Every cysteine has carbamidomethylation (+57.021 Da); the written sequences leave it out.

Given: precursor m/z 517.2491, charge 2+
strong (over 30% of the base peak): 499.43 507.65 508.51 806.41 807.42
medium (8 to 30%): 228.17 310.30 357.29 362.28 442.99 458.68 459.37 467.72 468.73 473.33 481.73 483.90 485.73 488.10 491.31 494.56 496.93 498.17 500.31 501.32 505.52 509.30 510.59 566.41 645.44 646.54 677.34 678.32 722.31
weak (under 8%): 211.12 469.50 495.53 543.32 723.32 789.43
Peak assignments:
362.28,y3 +SQK
491.31,y4 +E
677.34,y5 +W
806.41,y6 +E
467.72,y7++ +Q
228.17,b2 +VQ
357.29,b3 +E
543.32,b4 +W
473.33,y4-H2O
789.43,y6-NH3
211.12,b2-NH3
508.51,prec-H2O++
678.32,y5 M+1
807.42,y6 M+1
First choice: VQEWESQK
Confidence: 99%
Elemental formula: C45H68N12O16
Calculated monoisotopic mass: 1032.4876 Da
Share of listed intensity explained: 46%
Bonds covered: 5 of 7
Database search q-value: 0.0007
Precursor neutral mass: 1032.484 Da

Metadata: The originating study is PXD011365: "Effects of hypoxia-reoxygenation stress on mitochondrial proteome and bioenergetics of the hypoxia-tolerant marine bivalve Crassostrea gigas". Origin (species): Magallana gigas. Sample details: material: gill mitochondria; extract: phosphoprotein-enriched mitochondrial proteins. For digestion, trypsin was used. Expect fragment mass errors of up to 0.5 m/z.